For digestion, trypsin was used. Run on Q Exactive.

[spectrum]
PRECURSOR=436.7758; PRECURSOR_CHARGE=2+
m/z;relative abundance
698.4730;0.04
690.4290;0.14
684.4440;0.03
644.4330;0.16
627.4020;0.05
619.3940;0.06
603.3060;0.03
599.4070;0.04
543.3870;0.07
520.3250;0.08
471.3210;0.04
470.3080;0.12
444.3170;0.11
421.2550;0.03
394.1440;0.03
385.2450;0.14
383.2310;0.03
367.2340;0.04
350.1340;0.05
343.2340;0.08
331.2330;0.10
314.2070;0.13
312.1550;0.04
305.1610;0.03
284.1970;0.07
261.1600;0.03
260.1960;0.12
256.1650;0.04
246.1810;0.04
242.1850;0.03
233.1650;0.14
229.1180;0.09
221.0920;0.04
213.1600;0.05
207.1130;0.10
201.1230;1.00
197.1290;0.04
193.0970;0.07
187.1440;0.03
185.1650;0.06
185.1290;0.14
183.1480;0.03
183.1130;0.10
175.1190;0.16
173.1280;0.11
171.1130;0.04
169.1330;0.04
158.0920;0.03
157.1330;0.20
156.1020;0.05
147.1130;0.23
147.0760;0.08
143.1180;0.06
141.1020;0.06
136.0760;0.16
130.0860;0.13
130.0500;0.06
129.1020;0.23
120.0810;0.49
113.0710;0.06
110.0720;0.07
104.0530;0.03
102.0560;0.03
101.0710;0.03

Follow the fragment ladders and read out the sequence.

Precursor m/z 436.7758, charge 2+, neutral mass 871.537 Da.

y ladder as read from the C-terminus, with water plus a proton (19.018) as the base:
y1 147.1130: +128.0952 = K
y2 260.1960: +113.0830 = L/I
y3 331.2330: +71.0370 = A
y4 444.3170: +113.0840 = L/I
y5 543.3870: +99.0700 = V
y6 644.4330: +101.0460 = T
From the end of the y ladder to the whole peptide (MH+): 228.11 = possibly D + L/I, or E + V, or M + P (order not shown)

From these steps alone: [gap 228.11]TVLALK. L is written for L/I.

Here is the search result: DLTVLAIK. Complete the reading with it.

228.11: DL, 228.111 by calculation
Total: 871.538 Da calculated, 871.537 Da from the precursor.

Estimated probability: 0.99
Identified fragments:
- y(1)-H2O, 129.10
- y(1)-NH3, 130.09
- y(1), 147.11
- a(2), 201.12
- b(2), 229.12
- y(2)-H2O, 242.19
- y(2), 260.20
- internal-VLA, 284.20
- b(3)-H2O, 312.16
- y(3)-NH3, 314.21
- y(3), 331.23
- internal-TVLA, 385.25
- y(4), 444.32
- y(5), 543.39
- y(6)-NH3, 627.40
- y(6), 644.43